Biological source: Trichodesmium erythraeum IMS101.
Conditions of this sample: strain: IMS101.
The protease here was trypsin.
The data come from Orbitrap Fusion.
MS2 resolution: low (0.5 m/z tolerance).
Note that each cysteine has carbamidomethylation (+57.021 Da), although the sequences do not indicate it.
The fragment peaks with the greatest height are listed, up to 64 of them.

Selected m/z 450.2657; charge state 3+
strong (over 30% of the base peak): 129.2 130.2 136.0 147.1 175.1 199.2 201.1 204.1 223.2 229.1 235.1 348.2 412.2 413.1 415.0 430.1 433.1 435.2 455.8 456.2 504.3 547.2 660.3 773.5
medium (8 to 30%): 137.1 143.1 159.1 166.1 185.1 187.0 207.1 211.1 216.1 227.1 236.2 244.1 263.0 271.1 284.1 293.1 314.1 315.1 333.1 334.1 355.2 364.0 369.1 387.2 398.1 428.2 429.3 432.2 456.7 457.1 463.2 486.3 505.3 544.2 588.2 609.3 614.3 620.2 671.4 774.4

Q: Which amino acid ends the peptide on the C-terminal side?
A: Lysine (K).

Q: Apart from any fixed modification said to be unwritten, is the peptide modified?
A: No, none.

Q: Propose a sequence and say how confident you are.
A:
1. IIDPHIITLEGK (almost certain)

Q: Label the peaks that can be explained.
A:
- 204.1: y2
- 773.5: y7
- 147.1: y1
- 455.8: y8^2
- 660.3: y6
- 199.2: a2
- 547.2: y5
- 504.3: y9^2
- 671.4: b6-H2O
- 333.1: y3
- 429.3: y4-NH3
- 774.4: y7 13C
- 314.1: a3
- 227.1: b2
- 187.0: y2-NH3
- 387.2: y7^2

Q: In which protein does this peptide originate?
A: ABC transporter related (Tery_1362, Q116A0), residues 321 to 332.

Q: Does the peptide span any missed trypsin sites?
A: No site was missed.